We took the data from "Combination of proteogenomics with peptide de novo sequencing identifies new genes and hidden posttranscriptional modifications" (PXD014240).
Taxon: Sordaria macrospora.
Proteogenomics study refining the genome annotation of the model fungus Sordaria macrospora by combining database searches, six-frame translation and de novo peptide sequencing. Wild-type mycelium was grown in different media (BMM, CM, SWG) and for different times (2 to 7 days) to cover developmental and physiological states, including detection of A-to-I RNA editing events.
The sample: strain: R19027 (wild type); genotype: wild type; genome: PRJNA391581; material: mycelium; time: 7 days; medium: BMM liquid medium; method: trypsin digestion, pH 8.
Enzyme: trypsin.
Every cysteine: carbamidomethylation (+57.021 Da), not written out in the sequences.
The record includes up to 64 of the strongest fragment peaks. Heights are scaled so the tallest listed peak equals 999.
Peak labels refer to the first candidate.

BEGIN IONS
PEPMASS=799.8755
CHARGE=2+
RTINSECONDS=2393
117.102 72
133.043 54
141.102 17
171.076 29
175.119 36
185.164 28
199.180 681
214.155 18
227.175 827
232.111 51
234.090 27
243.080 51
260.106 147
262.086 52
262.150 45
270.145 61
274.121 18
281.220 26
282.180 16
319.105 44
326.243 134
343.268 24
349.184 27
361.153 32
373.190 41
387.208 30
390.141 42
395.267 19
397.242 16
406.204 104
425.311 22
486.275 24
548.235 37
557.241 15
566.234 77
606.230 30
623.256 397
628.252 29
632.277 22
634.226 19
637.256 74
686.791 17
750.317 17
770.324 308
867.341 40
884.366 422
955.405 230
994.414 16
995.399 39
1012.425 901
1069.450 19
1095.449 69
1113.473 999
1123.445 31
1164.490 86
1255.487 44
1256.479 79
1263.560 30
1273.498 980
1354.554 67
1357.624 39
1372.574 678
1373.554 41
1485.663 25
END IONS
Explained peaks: 1113.473 = y11 | 1273.498 = y12 | 1012.425 = y10 | 227.175 = b2 | 199.180 = a2 | 1372.574 = y13 | 884.366 = y8 | 623.256 = y6 | 770.324 = y7 | 955.405 = y9 | 260.106 = internal VC | 326.243 = b3 | 406.204 = y4 | 1256.479 = y12-NH3 | 566.234 = y5 | 637.256 = y12 2+ | 1354.554 = y13-H2O | 133.043 = imm. C(cam) | 262.086 = internal CT | 232.111 = internal VC-CO | 262.150 = y2 | 1255.487 = y12-H2O | 319.105 = internal CTG | 390.141 = internal CTGA | 373.190 = internal IVC | 867.341 = y8-NH3 | 995.399 = y10-NH3 | 175.119 = y1 | 361.153 = internal VCT | 606.230 = y6-NH3 | 628.252 = y12-H2O 2+ | 234.090 = internal CT-CO | 349.184 = y3 | 1485.663 = y14 | 486.275 = b4 | 686.791 = y13 2+ | 994.414 = y10-H2O | 557.241 = y11 2+
Peptide candidates: {"IIVCTGANFGCGSSR": "confident, 99%"}
Formula: C65H107N21O22S2; Theoretical neutral mass: 1597.7341 Da; Precursor error: +1.5 ppm; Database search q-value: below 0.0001; From protein: 3-isopropylmalate dehydratase (SMACR_01760, A0A8S8ZY95); Location: 615-629; Order not shown by the fragments: none